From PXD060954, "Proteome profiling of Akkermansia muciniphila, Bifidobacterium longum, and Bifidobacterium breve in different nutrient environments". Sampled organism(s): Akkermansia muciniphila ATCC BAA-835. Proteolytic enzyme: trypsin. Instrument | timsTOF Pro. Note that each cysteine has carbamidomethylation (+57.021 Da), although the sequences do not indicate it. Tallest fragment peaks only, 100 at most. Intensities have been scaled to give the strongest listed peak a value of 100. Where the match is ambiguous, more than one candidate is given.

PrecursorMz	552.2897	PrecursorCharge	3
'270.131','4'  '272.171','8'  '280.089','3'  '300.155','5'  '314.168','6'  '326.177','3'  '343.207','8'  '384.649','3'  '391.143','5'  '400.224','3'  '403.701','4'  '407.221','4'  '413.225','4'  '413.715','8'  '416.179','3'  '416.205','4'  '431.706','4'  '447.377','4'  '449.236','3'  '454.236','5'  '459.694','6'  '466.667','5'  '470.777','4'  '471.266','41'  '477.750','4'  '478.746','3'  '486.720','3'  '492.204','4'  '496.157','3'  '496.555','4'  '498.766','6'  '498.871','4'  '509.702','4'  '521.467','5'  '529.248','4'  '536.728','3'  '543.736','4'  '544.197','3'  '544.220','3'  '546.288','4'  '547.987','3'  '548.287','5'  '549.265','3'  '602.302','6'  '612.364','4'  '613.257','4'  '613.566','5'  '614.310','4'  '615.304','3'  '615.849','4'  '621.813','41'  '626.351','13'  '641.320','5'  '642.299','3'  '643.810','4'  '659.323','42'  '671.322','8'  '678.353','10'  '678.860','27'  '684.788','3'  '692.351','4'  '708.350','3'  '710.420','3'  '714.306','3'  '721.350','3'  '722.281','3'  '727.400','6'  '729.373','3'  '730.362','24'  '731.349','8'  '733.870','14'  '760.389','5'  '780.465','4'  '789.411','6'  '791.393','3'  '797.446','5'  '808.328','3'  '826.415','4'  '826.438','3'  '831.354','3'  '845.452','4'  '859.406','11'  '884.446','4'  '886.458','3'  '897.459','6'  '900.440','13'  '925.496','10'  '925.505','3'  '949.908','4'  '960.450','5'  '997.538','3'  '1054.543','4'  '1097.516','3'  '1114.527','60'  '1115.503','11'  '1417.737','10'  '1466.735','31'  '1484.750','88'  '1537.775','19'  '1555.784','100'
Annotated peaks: 272.171 is y2, 300.155 is b3, 314.168 is internal AEL, 326.177 is y3-NH3, 343.207 is y3, 454.236 is y4-NH3, 471.266 is y4, 498.766 is b10++, 546.288 is prec-H2O+++, 602.302 is y5, 621.813 is y12++, 642.299 is y6-NH3, 659.323 is y6, 678.353 is y13++, 692.351 is b14++, 730.362 is y7, 733.870 is y14-H2O++, 859.406 is y8, 925.496 is b9, 960.450 is y9, 1097.516 is y11-NH3, 1114.527 is y11, 1466.735 is y14-H2O, 1484.750 is y14, 1537.775 is y15-H2O, 1555.784 is y15
What it could be: {"VAELKPGTEAGMQAPR": "99%"}
Modifications: none
Molecular formula: C70H119N21O23S
Bond coverage: 13 of 15
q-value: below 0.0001
From protein: Thioredoxin domain (Amuc_0147, B2ULU7)
Residues whose order the peaks leave open: P6-G7, P15-R16